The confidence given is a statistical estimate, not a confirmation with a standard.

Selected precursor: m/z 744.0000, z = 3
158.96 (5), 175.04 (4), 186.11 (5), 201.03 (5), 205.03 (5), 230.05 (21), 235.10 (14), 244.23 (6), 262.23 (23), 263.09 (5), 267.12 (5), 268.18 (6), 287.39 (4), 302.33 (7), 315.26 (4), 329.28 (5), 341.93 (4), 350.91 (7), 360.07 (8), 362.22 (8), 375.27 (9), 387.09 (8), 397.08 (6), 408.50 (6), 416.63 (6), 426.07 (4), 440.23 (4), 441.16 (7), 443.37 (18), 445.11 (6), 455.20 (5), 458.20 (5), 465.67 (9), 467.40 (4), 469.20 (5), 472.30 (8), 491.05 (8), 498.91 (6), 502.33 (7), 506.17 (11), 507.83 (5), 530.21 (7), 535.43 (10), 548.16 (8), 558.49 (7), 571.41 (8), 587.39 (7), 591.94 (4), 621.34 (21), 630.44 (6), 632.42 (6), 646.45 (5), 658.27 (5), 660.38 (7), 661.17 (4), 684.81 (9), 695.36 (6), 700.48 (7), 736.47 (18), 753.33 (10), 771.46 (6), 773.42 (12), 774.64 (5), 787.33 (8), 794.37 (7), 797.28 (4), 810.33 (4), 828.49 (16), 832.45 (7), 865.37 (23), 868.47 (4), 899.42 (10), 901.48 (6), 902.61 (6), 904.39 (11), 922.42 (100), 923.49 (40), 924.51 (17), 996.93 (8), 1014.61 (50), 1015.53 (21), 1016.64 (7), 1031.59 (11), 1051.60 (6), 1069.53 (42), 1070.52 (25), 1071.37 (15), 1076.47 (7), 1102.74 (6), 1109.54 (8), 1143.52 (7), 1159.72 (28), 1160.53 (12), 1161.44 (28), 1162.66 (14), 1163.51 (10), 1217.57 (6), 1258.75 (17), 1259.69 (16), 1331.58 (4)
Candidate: LKEAEEAGADFFGEDDMIDK
How sure: very high, 99%
Modifications: none
Formula: C96H144N22O37S
Error: -0.1 ppm
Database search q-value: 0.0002
Order not shown by the fragments: L1-E5, D19-K20
Marked peaks: y8 = 922.42; b10 = 1014.61; y9 = 1069.53; y8 13C = 923.49; y9 13C = 1070.52; y7 = 865.37; y2 = 262.23; b10 13C = 1015.53; y5 = 621.34; y6 = 736.47; b8 = 828.49; y4 = 506.17; y8-H2O = 904.39; y9++ = 535.43; b9 = 899.42; y3 = 375.27; b5 = 571.41; b6 = 700.48; y9-H2O = 1051.60; b7 = 771.46; y2-H2O = 244.23; b10++ = 507.83; y11 = 1331.58

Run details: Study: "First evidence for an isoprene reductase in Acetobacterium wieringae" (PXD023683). Conditions of this sample: organism: enrichment culture (Acetobacterium wieringae and Comamonas sp.); material: cells; medium: H2/bicarbonate minimal medium; treatment: no isoprene; time: 10 days. The proteins underwent trypsin digestion. How were the spectra acquired? On Orbitrap Fusion Lumos, using HCD. Fragments were measured at unit resolution, so match them within 0.5 m/z.